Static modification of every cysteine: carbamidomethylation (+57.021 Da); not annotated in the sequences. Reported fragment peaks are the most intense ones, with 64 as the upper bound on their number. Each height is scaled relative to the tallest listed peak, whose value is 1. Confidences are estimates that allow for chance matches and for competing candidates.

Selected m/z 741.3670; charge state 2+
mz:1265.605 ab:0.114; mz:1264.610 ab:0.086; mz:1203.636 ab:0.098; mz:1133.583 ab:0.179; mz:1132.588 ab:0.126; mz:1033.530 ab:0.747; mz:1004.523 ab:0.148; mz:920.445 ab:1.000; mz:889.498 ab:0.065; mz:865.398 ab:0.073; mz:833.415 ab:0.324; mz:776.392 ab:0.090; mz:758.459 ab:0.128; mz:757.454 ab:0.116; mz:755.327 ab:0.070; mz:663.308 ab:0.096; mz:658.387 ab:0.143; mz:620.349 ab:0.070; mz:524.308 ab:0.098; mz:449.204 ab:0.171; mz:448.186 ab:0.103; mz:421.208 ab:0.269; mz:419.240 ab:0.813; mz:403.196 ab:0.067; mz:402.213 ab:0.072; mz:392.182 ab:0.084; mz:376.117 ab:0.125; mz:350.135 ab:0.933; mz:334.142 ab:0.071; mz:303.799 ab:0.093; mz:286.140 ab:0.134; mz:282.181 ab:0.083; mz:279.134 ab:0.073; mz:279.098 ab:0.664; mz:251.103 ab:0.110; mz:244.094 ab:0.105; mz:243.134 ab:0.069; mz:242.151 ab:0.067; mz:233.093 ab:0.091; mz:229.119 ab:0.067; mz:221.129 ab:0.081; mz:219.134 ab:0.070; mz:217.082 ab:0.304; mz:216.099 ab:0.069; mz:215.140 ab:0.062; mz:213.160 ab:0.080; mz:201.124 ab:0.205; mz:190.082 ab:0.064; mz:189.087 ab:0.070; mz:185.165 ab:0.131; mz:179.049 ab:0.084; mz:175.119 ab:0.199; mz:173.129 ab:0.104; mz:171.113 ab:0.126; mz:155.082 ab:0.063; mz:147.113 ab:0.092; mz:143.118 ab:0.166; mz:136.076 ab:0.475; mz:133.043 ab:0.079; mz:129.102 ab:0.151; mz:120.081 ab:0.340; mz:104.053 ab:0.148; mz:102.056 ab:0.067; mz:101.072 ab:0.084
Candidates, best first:
- YDAVISGIEDPFR 99%
Modifications: none
Formula: C67H100N16O22
Monoisotopic mass: 1480.7198 Da
Matched intensity: 68%
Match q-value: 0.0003
Protein: Cytochrome c oxidase subunit 5B, mitochondrial-like (LOC116293576, A0A6P8HW62)
Order not fixed by the main ion series: Y1-D2, E9-D10, P11-F12
Ions assigned: 175.12: y1; 419.24: y3; 663.31: y5; 776.39: y6; 833.42: y7; 920.45: y8; 1033.53: y9; 1132.59: y10; 1203.64: y11; 279.10: b2; 350.14: b3; 449.20: b4; 402.21: y3-NH3; 251.10: a2; 421.21: a4; 143.12: int. AV-CO; 171.11: int. AV; 173.13: int. IS-CO; 185.17: int. VI-CO; 201.12: int. IS; 213.16: int. VI; 215.14: int. IE-CO; 243.13: int. IE; 286.14: int. DAV; 102.06: imm E; 120.08: imm F; 136.08: imm Y

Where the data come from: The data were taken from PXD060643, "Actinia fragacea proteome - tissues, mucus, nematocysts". Sample: Actinia fragacea. The sample: extract: SDT buffer protein extract, trypsin digest. The protein sample was treated with trypsin for digestion. The instrument was Q Exactive HF, and the fragmentation method was HCD.